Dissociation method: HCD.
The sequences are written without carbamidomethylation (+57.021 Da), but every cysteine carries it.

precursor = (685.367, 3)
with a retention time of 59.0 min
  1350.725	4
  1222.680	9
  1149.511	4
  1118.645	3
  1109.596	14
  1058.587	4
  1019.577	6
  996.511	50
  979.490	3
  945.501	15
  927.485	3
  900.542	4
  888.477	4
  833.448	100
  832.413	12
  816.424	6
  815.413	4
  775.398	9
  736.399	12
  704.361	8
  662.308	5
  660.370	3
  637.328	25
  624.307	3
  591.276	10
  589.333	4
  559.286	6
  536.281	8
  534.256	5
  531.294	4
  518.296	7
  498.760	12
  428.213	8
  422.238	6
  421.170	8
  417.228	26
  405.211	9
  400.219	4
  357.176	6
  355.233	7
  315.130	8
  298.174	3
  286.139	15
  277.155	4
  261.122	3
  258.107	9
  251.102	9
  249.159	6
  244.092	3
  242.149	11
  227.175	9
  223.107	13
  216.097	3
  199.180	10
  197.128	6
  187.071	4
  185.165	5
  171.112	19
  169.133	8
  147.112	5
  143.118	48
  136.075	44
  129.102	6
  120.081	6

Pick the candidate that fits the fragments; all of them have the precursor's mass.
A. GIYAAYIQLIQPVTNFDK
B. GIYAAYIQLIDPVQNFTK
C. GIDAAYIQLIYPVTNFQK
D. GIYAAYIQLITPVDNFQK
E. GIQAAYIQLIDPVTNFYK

The answer is C.

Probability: 99%
Labelled peaks:
  833.448 y7
  996.511 y8
  143.118 a2
  136.075 imm(Y)
  417.228 y7^2
  637.328 y5
  171.112 b2
  945.501 b9
  286.139 b3
  1109.596 y9
  498.760 y8^2
  832.413 b8
  736.399 y6
  242.149 int(IQ)
  199.180 int(LI-CO)
  591.276 b6
  258.107 int(DAA)
  405.211 y3-NH3
  227.175 int(LI)
  1222.680 y10
  704.361 b7
  169.133 int(PV-CO)
  536.281 y4
  421.170 int(DAAY)
  428.213 b5
  355.233 int(IQL)
  518.296 int(YIQL)
  249.159 int(YI-CO)
  422.238 y3
  357.176 b4
  129.102 y1-H2O
  120.081 imm(F)
  816.424 y7-NH3
  197.128 int(PV)
  559.286 int(PVTNF)
  147.112 y1
  1350.725 y11
  1058.587 b10
  277.155 int(YI)
  400.219 a5
  187.071 int(DA)
  216.097 int(TN)
  927.485 b9-H2O
  979.490 y8-NH3
  261.122 int(YP)
  298.174 int(PVT)